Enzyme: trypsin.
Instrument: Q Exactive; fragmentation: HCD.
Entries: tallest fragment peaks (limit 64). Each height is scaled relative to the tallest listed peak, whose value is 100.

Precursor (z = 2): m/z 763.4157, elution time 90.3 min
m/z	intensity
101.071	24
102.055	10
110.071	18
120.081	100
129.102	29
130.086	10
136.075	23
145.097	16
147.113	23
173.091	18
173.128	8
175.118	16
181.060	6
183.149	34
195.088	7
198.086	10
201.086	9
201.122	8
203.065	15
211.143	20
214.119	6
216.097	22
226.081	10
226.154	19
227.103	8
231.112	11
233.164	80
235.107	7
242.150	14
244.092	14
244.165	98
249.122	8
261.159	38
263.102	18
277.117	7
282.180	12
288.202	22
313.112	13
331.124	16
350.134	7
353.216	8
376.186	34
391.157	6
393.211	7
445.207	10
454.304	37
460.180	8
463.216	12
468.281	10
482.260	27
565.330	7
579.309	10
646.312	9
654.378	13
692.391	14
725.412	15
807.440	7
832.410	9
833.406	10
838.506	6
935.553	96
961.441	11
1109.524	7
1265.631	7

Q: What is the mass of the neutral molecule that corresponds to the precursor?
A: Taking the proton mass 1.00728 off the m/z and then multiplying by 2 gives 1524.817 Da.

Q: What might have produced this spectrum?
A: LFDSQPIAAEPIPK
Match confidence: high

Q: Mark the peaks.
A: y1+ (147.113), y2+ (244.165), y4+ (454.304), y6+ (654.378), y7+ (725.412), y8+ (838.506), y9+ (935.553), y9++ (468.281), b2+ (261.159), b3+ (376.186), b4+ (463.216), y1-H2O+ (129.102), y1-NH3+ (130.086), y2-H2O+ (226.154), y5-H2O+ (565.330), b4-H2O+ (445.207), b12-NH3+ (1265.631), a2+ (233.164), internal-AE-CO (173.091), internal-PI-CO (183.149), internal-SQ-H2O (198.086), internal-AE (201.086), internal-DS (203.065), internal-PI (211.143), internal-SQ (216.097), internal-EP (227.103), internal-FD-CO (235.107), internal-FD (263.102), internal-PIA (282.180), internal-DSQ-H2O (313.112), internal-DSQ (331.124), internal-FDS (350.134), internal-PIAA (353.216), internal-PIAAE (482.260), internal-PIAAEP (579.309), Q immonium (101.071), E immonium (102.055), F immonium (120.081)

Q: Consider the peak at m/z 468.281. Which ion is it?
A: The peak at m/z 468.281 is the ion y9++, which here means the last 9 residues (PIAAEPIPK), charge 2+.

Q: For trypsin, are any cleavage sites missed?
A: Count: 0.

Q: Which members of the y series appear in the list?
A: y1, y2, y4, y6, y7, y8 and y9.